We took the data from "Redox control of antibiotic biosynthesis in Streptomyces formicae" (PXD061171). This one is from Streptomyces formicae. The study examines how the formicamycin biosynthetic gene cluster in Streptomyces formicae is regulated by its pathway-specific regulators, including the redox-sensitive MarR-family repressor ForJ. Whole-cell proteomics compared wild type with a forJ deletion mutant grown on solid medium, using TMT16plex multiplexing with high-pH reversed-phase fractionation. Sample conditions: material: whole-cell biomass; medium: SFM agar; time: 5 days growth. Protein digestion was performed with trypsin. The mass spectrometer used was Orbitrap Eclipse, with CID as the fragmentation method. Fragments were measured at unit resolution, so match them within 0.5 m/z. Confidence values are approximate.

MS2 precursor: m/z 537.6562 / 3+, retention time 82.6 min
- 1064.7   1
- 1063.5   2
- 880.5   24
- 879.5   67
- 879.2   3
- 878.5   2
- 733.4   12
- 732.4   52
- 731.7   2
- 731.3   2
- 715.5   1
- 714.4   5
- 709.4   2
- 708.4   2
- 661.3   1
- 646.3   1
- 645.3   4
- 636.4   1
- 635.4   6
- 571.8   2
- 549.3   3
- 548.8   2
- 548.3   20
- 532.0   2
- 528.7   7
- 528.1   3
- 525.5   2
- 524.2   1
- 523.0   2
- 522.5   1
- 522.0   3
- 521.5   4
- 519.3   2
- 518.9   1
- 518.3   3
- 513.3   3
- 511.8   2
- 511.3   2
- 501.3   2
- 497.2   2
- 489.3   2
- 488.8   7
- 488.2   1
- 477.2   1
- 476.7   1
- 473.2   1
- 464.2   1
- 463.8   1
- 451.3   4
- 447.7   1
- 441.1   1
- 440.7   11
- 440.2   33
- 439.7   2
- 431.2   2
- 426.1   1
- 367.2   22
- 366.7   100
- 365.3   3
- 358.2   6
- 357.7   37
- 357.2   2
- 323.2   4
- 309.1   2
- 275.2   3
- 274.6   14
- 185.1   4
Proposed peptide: [TMTpro]-AVWAFPSPK[TMTpro] (confident, 99%)
Elemental formula: C66[13C]14H121N13[15N]4O17
Monoisotopic mass: 1609.9477 Da
Matched intensity: 66%
Backbone bonds with an ion: 3 of 8
Species: Streptomyces formicae
Order taken from the database: A1-P6
Peak identities:
* 274.6 = y2++
* 357.7 = b4-H2O++ or y4-H2O++
* 366.7 = b4++ or y4++
* 440.2 = b5++ or y5++
* 451.3 = y1
* 488.8 = b6++
* 548.3 = y2
* 635.4 = y3
* 636.4 = y3 isotope
* 732.4 = y4 or b4
* 879.5 = y5 or b5
* 1063.5 = b7
* 1064.7 = b7 isotope